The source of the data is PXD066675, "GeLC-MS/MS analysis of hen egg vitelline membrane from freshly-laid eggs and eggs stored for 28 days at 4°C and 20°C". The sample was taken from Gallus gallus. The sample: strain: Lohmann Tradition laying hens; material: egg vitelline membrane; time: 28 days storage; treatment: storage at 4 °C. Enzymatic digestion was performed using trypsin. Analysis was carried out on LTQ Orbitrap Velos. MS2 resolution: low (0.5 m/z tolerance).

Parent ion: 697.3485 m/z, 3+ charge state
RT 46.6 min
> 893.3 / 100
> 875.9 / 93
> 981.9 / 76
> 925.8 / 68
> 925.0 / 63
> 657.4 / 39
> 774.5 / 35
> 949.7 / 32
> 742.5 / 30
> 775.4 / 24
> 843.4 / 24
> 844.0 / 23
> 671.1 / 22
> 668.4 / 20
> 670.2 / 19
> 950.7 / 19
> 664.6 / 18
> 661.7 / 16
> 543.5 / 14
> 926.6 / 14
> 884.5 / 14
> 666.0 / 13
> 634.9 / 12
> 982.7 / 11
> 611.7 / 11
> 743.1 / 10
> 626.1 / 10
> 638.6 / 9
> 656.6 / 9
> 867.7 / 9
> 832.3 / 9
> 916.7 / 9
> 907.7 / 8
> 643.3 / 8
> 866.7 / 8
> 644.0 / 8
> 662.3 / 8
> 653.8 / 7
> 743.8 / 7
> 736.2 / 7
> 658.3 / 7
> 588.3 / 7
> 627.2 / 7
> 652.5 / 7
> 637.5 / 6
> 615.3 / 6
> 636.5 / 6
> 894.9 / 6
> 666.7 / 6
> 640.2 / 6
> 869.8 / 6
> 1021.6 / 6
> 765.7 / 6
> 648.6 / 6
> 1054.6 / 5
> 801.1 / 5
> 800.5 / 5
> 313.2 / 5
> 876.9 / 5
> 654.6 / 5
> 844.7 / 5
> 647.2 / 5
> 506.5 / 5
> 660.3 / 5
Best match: KIVSDGNGM[+15.9949]NAWVAWRNR [0.85]
Modified residues: oxidation on M9; Formula: C90H140N30O26S; Precursor mass error: -1.9 ppm; Matched intensity: 31%; Cleavages seen: 6 of 17; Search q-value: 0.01; Organism: Gallus gallus; Precursor neutral mass: 2089.024 Da; Residues the ladder does not order: G6-G8, M9-R18
Matched peaks: 660.3 y10^2+, 774.5 y13^2+, 832.3 y14^2+, 875.9 y15^2+, 925.0 y16^2+, 981.9 y17^2+, 949.7 b17-H2O^2+, 313.2 a3, 543.5 b11-H2O^2+ or b5